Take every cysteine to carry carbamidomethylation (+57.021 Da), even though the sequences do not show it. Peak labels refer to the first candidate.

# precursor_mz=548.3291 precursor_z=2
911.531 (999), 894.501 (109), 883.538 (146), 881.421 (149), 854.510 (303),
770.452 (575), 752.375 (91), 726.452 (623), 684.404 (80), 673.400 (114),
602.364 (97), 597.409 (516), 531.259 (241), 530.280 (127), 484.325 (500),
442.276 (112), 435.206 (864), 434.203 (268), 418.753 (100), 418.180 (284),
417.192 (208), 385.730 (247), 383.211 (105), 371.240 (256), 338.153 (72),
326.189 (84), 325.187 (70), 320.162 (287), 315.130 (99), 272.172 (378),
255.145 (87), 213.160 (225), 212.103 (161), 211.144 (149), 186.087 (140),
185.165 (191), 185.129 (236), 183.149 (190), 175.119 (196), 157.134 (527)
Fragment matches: 175.119 -> y1 +R; 272.172 -> y2 +P; 371.240 -> y3 +V; 484.325 -> y4 +I; 597.409 -> y5 +I; 726.452 -> y6 +E; 854.510 -> y7 +Q; 911.531 -> y8 +G; 185.129 -> b2 +AL; 255.145 -> y2-17; 418.753 -> y7-18^2+; 894.501 -> y8-17; 157.134 -> a2; 186.087 -> int GQ; 315.130 -> int GQE
Proposed sequence: ALGQEIIVPR
Match confidence: 0.99
PTMs: none; Theoretical neutral mass: 1094.6448 Da; Precursor mass error: -1.0 ppm; Intensity explained: 50%; Cleavages seen: 8 of 9; Observed mass: 1094.644 Da; Residues the ladder does not order: A1-L2
Probably co-isolated: VILPAASVVAR/2 at m/z 548.35, with 213.160 -> b2; 602.364 -> y6; 673.400 -> y7; 770.452 -> y8; 883.538 -> y9

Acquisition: Species sampled: Moorella thermoacetica ATCC 39073. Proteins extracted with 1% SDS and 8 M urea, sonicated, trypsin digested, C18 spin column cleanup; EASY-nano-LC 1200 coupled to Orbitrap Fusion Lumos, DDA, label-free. Recorded for this sample: strain: ATCC 39073. enzyme=trypsin. Fragmentation: HCD; instrument: Orbitrap Fusion Lumos.